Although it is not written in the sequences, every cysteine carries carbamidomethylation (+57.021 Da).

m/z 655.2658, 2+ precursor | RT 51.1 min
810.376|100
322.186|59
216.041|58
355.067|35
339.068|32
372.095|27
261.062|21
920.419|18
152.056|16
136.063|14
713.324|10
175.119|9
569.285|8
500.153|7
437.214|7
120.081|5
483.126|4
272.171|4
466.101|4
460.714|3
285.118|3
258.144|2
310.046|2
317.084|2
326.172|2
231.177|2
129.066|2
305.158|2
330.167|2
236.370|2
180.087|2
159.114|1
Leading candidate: Y[Phospho]QQPFEDFR - near certain, 99%
Modified residues: phosphorylation on Y1 | Molecular formula: C57H77N14O20P | Calculated mass: 1308.5176 Da | Precursor mass error: -0.4 ppm | From protein: 1-phosphatidylinositol 4,5-bisphosphate phosphodiesterase gamma-1 (PLCG1, P19174) | Residues the ladder does not order: Y1-Q2, F5-E6
Peaks accounted for:
175.119: y1
322.186: y2
437.214: y3
713.324: y5
810.376: y6
372.095: b2
500.153: b3
305.158: y2-NH3
920.419: y7-H2O
460.714: y7-H2O^2
355.067: b2-NH3
483.126: b3-NH3
216.041: a1
120.081: immonium F

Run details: In terms of species, the sample is from Homo sapiens. Sample details: material: cancer cell line. Digestion protease: trypsin. Analysis was carried out on Q Exactive Plus.